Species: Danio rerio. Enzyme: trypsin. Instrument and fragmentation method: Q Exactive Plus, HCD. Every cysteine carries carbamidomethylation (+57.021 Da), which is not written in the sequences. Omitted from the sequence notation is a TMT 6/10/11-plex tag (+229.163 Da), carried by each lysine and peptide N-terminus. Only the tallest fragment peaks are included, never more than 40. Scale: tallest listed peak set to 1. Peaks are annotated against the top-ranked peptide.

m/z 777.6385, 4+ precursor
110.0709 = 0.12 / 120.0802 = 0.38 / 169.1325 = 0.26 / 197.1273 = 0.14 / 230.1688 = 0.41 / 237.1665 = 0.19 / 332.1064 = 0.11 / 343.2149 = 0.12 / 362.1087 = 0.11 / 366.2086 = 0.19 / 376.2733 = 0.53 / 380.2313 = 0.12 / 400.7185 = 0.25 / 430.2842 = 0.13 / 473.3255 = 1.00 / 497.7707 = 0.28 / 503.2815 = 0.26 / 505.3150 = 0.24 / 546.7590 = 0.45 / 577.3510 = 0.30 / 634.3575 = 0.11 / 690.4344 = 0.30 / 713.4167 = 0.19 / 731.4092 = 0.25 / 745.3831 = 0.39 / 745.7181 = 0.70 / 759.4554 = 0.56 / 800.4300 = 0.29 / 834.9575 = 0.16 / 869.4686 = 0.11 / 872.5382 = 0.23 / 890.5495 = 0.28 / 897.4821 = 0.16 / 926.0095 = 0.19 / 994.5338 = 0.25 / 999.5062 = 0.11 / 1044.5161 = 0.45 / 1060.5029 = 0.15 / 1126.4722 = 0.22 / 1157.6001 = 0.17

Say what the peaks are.
376.2733 -> y1 +K | 505.3150 -> y2 +E | 634.3575 -> y3 +E | 731.4092 -> y4 +P | 366.2086 -> y4^2 | 546.7590 -> y7^2 +PPS[Phospho] | 430.2842 -> b2 +SL | 577.3510 -> b3 +F | 690.4344 -> b4 +L | 890.5495 -> b6 +SI | 800.4300 -> y5-H3PO4 | 400.7185 -> y5-H3PO4^2 | 897.4821 -> y6-H3PO4 | 994.5338 -> y7-H3PO4 | 497.7707 -> y7-H3PO4^2 | 1060.5029 -> y17-H3PO4^2 | 759.4554 -> b5-H2O | 872.5382 -> b6-H2O | 999.5062 -> b16-H2O^2 | 169.1325 -> PV-CO internal | 197.1273 -> PV internal | 362.1087 -> PPS[Phospho] internal | 110.0709 -> H immonium | 120.0802 -> F immonium | 230.1688 -> tag ion

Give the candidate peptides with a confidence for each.
#1 SLFLSIPVENFEDHSAPPS[Phospho]PEEK [confident, 99%]

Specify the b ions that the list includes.
b2, b3, b4 and b6.

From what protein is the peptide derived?
mitogen-activated protein kinase kinase kinase (map3k5, E7F2L3), residues 1006 to 1028.